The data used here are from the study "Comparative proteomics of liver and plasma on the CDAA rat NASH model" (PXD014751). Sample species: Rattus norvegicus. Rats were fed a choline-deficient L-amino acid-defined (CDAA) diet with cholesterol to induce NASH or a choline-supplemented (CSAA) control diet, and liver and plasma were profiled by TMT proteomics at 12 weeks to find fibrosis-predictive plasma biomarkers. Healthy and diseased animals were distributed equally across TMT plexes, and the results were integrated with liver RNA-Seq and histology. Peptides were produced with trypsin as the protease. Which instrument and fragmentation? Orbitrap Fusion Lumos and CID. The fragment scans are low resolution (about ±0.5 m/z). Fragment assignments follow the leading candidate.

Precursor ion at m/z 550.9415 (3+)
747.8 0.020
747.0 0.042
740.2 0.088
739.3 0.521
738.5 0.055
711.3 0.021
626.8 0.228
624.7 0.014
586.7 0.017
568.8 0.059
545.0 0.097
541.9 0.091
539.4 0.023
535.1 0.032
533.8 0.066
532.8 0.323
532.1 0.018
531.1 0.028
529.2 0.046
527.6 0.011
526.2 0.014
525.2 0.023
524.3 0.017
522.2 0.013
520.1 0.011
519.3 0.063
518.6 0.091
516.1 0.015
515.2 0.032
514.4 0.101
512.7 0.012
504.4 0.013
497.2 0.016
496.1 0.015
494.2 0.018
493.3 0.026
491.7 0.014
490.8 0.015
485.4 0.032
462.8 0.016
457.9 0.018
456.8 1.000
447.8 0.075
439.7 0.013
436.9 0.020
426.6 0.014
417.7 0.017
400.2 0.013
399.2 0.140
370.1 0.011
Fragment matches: {"y3": 399.2, "y3 13C": 400.2, "y7(2+)": 456.8, "y4 or y8(2+)": 514.4, "prec-18(3+)": 545.0, "b8(2+)": 626.8, "b4": 739.3, "b4 13C": 740.2}
Match: [TMT6plex]-HQEDLREDHSR (high, 99%)
Modified residues: a TMT 6/10/11-plex tag on the N-terminus | Elemental formula: C64[13C]4H108N23[15N]O24 | Monoisotopic mass: 1649.8073 Da | Intensity explained: 59% | Bonds covered: 2 of 10 | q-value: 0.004 | From protein: Asialoglycoprotein receptor 1 (Asgr1, P02706) | Location: 111-121 | Species: Rattus norvegicus